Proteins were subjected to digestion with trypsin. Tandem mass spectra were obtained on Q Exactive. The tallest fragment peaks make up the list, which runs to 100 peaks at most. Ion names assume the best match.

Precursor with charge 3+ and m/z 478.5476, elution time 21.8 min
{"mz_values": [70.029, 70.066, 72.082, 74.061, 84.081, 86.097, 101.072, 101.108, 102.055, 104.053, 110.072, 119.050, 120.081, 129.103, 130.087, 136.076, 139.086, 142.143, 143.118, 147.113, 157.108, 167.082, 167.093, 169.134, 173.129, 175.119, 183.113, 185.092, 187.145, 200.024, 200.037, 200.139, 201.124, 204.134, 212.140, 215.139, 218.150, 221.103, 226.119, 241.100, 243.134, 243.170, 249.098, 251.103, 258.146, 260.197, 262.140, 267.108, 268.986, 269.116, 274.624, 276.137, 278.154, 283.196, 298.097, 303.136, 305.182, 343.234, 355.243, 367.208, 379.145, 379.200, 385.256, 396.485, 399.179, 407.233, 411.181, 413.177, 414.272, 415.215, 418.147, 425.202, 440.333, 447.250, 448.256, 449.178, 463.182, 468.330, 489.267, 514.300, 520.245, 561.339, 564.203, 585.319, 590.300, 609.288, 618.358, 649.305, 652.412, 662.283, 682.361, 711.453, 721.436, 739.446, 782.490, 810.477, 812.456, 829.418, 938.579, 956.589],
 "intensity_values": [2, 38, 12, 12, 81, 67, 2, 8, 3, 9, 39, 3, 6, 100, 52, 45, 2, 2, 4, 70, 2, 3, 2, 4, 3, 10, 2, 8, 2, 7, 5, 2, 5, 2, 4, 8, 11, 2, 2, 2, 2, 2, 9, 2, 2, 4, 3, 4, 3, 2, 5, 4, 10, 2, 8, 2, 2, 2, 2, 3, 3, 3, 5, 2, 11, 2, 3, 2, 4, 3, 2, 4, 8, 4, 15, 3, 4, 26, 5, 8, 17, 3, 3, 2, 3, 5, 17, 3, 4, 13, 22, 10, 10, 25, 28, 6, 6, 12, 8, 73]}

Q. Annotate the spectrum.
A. imm(P) = 70.066; y1^2 = 74.061; imm(K-17) = 84.081; imm(L/I) = 86.097; imm(K) = 101.108; imm(H) = 110.072; y1-18 = 129.103; y1-17 = 130.087; imm(Y) = 136.076; y1 = 147.113; y2 = 262.140; b4^2 = 274.624; b2 = 298.097; b5^2 = 303.136; b3 = 411.181; b7^2 = 413.177; y3 = 425.202; internal PSYD = 463.182; y5 = 609.288; b6 = 662.283

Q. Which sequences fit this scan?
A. HC(cam)LHGGYPSYDK 99%
Probably mixed in: RVVLPSSAK, charge 2, m/z 478.80; its peaks: y2 = 218.150; y3 = 305.182; b3 = 355.243; b4 = 468.330; y5 = 489.267; b6 = 652.412; b7 = 739.446